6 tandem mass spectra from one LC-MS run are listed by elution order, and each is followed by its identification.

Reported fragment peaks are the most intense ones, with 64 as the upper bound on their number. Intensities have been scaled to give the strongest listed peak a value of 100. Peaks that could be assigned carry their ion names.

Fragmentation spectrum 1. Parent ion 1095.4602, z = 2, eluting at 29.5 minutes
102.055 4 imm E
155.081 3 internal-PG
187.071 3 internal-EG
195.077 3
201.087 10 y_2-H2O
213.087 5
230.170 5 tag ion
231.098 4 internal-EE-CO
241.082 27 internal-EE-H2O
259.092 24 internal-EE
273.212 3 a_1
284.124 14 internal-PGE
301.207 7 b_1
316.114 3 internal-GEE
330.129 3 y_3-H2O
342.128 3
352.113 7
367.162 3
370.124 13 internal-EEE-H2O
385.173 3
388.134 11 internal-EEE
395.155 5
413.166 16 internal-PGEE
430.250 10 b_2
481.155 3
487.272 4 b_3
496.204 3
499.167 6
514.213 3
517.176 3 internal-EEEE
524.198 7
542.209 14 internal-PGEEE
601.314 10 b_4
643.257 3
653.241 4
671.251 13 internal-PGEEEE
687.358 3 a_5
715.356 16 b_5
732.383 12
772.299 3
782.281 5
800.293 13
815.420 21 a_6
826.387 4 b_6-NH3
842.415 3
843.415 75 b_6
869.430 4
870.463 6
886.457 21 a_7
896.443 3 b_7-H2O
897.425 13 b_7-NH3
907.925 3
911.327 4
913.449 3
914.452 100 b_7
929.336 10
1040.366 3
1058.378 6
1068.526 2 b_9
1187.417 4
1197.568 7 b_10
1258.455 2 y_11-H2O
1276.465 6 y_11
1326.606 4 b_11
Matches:
1. [TMT6plex]-AEGNNQAPGEEEEEEEEA - very high
Intensity explained: 78% | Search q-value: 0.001 | Protein: Chromogranin-A (CHGA, P10645) | Order not shown by the fragments: P8-G9, E12-A18

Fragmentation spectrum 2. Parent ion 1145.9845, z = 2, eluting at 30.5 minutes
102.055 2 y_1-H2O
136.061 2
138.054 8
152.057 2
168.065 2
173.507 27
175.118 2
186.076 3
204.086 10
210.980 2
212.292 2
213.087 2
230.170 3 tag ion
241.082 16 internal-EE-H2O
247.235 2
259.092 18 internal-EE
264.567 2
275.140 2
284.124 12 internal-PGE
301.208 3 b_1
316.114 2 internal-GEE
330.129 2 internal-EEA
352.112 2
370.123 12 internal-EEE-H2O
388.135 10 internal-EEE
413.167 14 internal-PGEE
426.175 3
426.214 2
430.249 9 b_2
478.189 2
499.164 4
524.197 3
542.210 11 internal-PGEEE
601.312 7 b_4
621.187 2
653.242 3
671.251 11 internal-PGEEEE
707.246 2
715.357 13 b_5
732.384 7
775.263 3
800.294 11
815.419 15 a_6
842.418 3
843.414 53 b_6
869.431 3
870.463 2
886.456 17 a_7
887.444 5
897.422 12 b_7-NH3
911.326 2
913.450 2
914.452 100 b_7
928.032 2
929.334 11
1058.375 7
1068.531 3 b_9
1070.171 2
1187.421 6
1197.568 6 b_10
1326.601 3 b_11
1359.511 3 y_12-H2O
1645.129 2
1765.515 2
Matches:
1. [TMT6plex]-AEGNNQAPGEEEEEEEEAT - very high
Intensity explained: 68% | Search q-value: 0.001 | Protein: Chromogranin-A (CHGA, P10645) | Order not shown by the fragments: G3-N4, P8-G9, E12-T19

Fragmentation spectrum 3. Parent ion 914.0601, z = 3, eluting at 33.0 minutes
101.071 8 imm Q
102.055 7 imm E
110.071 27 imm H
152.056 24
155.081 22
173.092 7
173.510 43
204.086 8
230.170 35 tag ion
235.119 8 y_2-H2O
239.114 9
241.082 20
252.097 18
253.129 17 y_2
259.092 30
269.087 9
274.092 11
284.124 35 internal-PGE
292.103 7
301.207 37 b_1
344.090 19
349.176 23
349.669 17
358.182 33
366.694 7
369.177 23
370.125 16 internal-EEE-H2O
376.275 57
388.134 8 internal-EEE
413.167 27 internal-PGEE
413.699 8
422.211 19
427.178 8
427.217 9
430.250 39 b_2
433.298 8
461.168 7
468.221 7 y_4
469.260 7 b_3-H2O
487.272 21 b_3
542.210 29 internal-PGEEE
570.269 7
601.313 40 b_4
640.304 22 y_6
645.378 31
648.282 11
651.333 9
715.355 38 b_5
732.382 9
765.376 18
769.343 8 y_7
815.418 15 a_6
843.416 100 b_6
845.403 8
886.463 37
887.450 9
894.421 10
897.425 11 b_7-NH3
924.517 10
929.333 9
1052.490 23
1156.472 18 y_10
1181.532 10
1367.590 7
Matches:
1. [TMT6plex]-AEGNNQAPGEEEEEEEEATNTHP - very high
Intensity explained: 47% | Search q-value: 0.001 | Protein: Chromogranin-A (CHGA, P10645) | Order not shown by the fragments: A7-E13, A18-T19, N20-T21, H22-P23

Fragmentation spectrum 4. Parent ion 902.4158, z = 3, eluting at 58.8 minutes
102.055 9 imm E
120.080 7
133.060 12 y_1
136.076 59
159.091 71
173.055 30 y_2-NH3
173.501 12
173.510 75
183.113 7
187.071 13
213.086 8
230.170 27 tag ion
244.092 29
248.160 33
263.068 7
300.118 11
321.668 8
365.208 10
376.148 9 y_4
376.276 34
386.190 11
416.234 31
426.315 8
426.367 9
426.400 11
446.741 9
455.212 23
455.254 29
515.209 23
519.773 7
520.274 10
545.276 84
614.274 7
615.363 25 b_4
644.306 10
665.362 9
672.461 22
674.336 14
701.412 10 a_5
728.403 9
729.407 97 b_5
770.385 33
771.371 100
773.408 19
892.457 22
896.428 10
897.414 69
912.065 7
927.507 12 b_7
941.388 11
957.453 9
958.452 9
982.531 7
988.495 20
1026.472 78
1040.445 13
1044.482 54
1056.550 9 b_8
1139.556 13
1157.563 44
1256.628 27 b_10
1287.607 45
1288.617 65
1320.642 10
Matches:
1. [TMT6plex]-SLGQNPTEAELQDM[Oxidation]INEVDADGN - high
Intensity explained: 16% | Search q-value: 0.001 | Protein: Calmodulin-1 (CALM1, P0DP23) | Order not shown by the fragments: S1-Q4, P6-T7, A9-E10, L11-D19, A20-G22

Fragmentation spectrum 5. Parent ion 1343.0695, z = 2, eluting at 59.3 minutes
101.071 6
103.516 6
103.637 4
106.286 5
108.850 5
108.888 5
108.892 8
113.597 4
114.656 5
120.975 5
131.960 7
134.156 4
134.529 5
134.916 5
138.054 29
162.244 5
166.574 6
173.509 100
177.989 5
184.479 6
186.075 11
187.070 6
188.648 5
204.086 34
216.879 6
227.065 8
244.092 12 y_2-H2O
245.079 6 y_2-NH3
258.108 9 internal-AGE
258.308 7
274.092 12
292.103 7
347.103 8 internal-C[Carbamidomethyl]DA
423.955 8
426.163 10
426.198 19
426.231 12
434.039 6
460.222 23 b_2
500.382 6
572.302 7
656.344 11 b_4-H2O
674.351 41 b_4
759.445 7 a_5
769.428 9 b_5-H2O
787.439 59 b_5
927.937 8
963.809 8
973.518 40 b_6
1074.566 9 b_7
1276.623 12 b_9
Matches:
1. [TMT6plex]-DN[Deamidated]LTLWTSDSAGEEC[Carbamidomethyl]DAAEGAEN - high
Intensity explained: 38% | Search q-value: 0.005 | Protein: 14-3-3 protein theta (YWHAQ, P27348) | Order not shown by the fragments: D1-N2, L3-T4, S8-D9, S10-N23

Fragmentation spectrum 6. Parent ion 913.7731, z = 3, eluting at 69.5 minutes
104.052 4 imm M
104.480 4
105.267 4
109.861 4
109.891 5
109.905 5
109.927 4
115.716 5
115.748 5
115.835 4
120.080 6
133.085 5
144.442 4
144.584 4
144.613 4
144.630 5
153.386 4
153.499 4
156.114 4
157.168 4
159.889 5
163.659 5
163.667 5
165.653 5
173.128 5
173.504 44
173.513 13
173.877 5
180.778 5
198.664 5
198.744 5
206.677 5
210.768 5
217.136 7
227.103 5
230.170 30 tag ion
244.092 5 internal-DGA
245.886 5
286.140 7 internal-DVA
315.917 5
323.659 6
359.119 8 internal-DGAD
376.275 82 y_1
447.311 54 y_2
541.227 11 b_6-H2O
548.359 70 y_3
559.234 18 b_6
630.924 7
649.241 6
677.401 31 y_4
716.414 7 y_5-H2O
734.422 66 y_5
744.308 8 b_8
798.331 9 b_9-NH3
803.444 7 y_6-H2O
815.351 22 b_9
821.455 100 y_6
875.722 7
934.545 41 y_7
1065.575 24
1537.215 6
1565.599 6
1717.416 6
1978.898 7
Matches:
1. AEGSDVANAVLDGADC[Carbamidomethyl]IM[Oxidation]LSGETAK[TMT6plex] - high
Intensity explained: 67% | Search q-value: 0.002 | Protein: Pyruvate kinase PKM (PKM, P14618) | Order not shown by the fragments: A1-V6, A7-N8, V10-M18

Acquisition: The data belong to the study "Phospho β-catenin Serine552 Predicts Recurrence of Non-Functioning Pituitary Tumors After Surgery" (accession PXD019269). Organism(s): Homo sapiens. SDS lysis of frozen tumour tissue, pooling per subgroup, trypsin digestion, TMT 4-plex labelling, basic pH RP fractionation into 12 fractions, TiO2 phosphopeptide enrichment; nanoLC-MS/MS on Orbitrap Fusion/Velos, HCD, data-dependent. Experimental condition: material: pituitary tumour tissue; clinical group: non-functioning pituitary tumour; extract: TiO2 phosphopeptide enrichment; tmt channels: non-invasive/non-recurrent (126), invasive (127, 129), recurrent (130); fraction: bRPLC fraction 7. Protease: trypsin. Fragmented using HCD.